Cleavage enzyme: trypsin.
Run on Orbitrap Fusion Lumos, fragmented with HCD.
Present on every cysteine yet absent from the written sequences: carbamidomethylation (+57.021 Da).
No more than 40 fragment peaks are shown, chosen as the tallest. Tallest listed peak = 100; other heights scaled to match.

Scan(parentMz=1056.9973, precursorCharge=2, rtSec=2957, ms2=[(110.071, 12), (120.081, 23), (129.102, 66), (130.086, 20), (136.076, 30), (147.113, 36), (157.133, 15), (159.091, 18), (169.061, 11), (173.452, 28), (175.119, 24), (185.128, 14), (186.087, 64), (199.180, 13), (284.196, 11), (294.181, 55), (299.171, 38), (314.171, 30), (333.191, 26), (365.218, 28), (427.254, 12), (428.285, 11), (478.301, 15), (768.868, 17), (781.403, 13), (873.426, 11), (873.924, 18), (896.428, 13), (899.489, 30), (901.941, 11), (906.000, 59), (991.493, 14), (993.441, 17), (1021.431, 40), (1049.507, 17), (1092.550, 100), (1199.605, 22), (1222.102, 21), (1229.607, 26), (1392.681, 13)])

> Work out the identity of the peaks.
| m/z | ion |
|---|---|
| 1092.550 | y10 |
| 129.102 | y1-H2O |
| 186.087 | b2 |
| 294.181 | y2 |
| 1021.431 | b9 |
| 299.171 | b3 |
| 147.113 | y1 |
| 314.171 | int(ELA) |
| 136.076 | immonium Y |
| 365.218 | y3 |
| 1229.607 | y11 |
| 120.081 | immonium F |
| 130.086 | y1-NH3 |
| 768.868 | y14++ |
| 993.441 | a9 |
| 157.133 | int(LA-CO) |
| 478.301 | y4 |
| 185.128 | int(LA) |
| 781.403 | y7 |
| 1392.681 | y12 |
| 896.428 | y8 |
| 110.071 | immonium H |
| 169.061 | b2-NH3 |

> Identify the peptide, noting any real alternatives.
ANLYDGSYHPVDSSELAFK (confidence 99%)